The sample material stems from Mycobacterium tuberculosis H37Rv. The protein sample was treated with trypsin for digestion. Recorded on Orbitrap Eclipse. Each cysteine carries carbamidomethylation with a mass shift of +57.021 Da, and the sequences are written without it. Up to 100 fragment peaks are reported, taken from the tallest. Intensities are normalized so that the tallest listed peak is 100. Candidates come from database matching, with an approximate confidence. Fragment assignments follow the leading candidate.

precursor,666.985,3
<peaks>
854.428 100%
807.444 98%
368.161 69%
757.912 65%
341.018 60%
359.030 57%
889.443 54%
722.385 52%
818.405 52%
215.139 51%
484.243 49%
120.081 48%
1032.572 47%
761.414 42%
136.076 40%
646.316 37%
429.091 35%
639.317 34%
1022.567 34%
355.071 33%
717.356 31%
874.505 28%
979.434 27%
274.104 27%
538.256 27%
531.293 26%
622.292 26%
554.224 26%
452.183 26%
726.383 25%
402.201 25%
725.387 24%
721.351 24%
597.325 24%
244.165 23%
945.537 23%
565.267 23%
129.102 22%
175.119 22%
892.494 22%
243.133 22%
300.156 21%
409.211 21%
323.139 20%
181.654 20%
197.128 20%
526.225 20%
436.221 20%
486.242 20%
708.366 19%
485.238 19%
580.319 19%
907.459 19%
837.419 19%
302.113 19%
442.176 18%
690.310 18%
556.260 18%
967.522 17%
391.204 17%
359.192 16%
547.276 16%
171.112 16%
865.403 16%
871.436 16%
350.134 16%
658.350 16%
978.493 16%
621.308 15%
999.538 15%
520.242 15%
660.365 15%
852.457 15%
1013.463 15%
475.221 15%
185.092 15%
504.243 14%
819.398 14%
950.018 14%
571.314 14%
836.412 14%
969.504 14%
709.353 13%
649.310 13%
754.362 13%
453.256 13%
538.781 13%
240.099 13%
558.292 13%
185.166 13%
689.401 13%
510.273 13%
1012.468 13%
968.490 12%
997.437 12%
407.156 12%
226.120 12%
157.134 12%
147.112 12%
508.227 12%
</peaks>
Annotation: {"120.081": "immonium F", "136.076": "immonium Y", "175.119": "y1", "436.221": "y9-18^2+", "526.225": "b5-17", "531.293": "y5", "565.267": "y12-17^2+", "646.316": "y6", "690.310": "b6", "717.356": "y7", "818.405": "y8", "871.436": "y9-18", "889.443": "y9", "979.434": "b9-18", "997.437": "b9"}
Peptide matches:
#1 QDVAEFYGSIATADEAVGR - 90%
Calculated mass: 1997.9330 Da
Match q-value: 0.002
Protein: Probable sulfatase (atsG, Q6MX51)
Position in protein: 194-212
Organism: Mycobacterium tuberculosis
Neutral mass: 1997.933 Da